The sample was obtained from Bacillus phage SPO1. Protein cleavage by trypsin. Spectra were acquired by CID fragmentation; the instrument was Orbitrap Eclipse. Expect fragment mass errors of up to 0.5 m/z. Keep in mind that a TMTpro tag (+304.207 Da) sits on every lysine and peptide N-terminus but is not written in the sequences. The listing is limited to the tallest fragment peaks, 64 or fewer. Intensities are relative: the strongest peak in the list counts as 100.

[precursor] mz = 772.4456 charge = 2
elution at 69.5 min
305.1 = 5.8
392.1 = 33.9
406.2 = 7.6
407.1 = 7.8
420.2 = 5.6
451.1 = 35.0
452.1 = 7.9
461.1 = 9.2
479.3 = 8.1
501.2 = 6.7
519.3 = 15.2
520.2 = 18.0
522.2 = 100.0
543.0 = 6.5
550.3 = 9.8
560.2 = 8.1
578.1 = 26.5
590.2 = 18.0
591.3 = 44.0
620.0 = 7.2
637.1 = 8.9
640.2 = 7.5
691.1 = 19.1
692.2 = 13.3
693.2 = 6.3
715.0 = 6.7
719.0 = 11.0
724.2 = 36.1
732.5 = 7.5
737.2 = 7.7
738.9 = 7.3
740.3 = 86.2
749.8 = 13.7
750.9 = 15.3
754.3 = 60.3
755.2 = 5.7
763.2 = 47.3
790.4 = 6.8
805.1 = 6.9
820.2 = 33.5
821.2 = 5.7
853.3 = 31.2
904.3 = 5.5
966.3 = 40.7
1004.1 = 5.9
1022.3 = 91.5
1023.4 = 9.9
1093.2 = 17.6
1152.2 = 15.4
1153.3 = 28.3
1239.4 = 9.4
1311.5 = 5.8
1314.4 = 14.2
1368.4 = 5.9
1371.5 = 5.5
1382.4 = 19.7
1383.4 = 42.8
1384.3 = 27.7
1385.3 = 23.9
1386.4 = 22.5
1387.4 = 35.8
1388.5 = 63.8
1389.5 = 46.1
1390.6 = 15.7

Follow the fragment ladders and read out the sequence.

Charge 2+ and m/z 772.4456 put the neutral mass of the precursor at 1542.877 Da.

Take water plus a proton (19.018) as the start and read the y series from the C-terminus:
y2 522.2: +503.2 = a mass that would fit A + K(+304.21)
y3 637.1: +114.9 = D
y4 724.2: +87.1 = S
y5 853.3: +129.1 = E
y6 966.3: +113.0 = L/I
y ion 1152.2: +185.9 = a mass that would fit W, or A + D, or E + G, or S + V
From the last y ion up to MH+: 391.7 = S with the terminal +304.21

The b series goes from the N-terminus, and its starting value is a proton (1.007):
b1 392.1: +391.1 = S with the terminal +304.21
b2 479.3: +87.2 = S
b3 578.1: +98.8 = V
b4 691.1: +113.0 = L/I
b5 820.2: +129.1 = E
b7 1022.3: +202.1 = a mass that would fit A + M, or C + V, or D + S, or T + T
b8 1093.2: +70.9 = A
Taking water and the last b ion from MH+ leaves 432.7 = K(+304.21)

Spectrum assigned to SSVLESDAK (calc. 1542.875 Da). The masses do not tell L from I, so that choice is not read from the ladders.

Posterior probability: 0.99
Peak annotations: {"392.1": "b1", "451.1": "y1 or a2", "461.1": "b2-H2O", "479.3": "b2", "522.2": "y2", "550.3": "a3", "560.2": "b3-H2O", "578.1": "b3", "620.0": "y3-NH3", "637.1": "y3", "691.1": "b4", "724.2": "y4", "763.2": "parent-H2O++", "820.2": "b5", "821.2": "b5 13C", "853.3": "y5", "966.3": "y6", "1004.1": "b7-H2O", "1022.3": "b7", "1023.4": "b7 13C", "1093.2": "b8", "1152.2": "y8"}